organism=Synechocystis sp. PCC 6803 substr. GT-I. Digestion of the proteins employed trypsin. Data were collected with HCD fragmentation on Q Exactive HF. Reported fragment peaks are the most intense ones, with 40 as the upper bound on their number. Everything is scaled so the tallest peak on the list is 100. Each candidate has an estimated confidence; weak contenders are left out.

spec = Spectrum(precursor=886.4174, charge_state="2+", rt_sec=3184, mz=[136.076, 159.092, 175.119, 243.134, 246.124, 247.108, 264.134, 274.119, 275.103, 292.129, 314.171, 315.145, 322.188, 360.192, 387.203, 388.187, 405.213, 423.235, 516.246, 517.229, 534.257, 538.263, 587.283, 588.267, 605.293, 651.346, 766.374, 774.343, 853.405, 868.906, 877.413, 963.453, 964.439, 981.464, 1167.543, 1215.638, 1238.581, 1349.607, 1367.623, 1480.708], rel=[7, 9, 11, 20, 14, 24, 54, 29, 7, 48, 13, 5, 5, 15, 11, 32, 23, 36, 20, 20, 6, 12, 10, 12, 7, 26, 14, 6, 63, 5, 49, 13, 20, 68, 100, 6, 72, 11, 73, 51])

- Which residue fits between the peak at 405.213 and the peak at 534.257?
  The observed gap, 129.044, agrees with the residue mass of glutamate (E), 129.043.

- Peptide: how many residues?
  It contains 14 residues.

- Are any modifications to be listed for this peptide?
  Modifications to report: none.

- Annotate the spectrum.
  immonium Y (136.076), immonium W (159.092), y1 (175.119), internal-IE (243.134), a2 (264.134), b2-H2O (274.119), b2-NH3 (275.103), b2 (292.129), internal-IEA (314.171), internal-WQ (315.145), y2 (322.188), b3-H2O (387.203), b3-NH3 (388.187), b3 (405.213), y3 (423.235), b4-H2O (516.246), b4-NH3 (517.229), b4 (534.257), y4 (538.263), b5-H2O (587.283), b5-NH3 (588.267), b5 (605.293), y5 (651.346), y6 (766.374), b6-NH3 (774.343), y7 (853.405), prec-H2O^2+ (877.413), y8-H2O (963.453), y8-NH3 (964.439), y8 (981.464), y9 (1167.543), y10 (1238.581), b11 (1349.607), y11 (1367.623), y12 (1480.708)

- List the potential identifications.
  QYIEAWQSDLDTFR [secure, 99%]

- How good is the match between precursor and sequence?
  The deviation from the calculated m/z of 886.4179 is -0.6 ppm.

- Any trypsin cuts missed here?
  It has none.